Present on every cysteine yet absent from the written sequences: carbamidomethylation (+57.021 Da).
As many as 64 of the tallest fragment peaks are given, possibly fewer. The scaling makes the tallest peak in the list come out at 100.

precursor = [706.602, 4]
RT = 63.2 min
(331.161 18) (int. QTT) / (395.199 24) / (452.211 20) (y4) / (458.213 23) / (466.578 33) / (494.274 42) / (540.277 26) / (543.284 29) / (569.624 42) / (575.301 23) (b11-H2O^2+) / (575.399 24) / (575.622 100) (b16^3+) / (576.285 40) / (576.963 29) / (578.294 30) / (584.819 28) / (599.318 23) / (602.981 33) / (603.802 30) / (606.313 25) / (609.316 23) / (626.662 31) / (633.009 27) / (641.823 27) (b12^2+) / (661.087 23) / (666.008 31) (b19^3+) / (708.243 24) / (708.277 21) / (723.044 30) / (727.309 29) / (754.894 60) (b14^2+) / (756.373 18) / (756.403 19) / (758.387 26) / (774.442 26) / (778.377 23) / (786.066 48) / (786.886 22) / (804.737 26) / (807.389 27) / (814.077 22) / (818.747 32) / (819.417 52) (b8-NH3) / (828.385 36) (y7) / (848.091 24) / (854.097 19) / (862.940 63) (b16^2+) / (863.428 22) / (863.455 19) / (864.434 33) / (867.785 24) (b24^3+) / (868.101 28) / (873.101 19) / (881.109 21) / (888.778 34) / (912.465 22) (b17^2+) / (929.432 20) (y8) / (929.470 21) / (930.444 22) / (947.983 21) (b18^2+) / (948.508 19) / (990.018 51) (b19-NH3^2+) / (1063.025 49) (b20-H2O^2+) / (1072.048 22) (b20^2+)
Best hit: RGPESLPVGHHDIITDVATFQTTQGF
Conf.: 75%
Not ruled out: something else (confidence 25%)

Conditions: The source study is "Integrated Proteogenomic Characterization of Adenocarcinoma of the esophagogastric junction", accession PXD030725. The sample under study is from Homo sapiens. Proteolysis: trypsin. What were the spectra measured on? autoflex.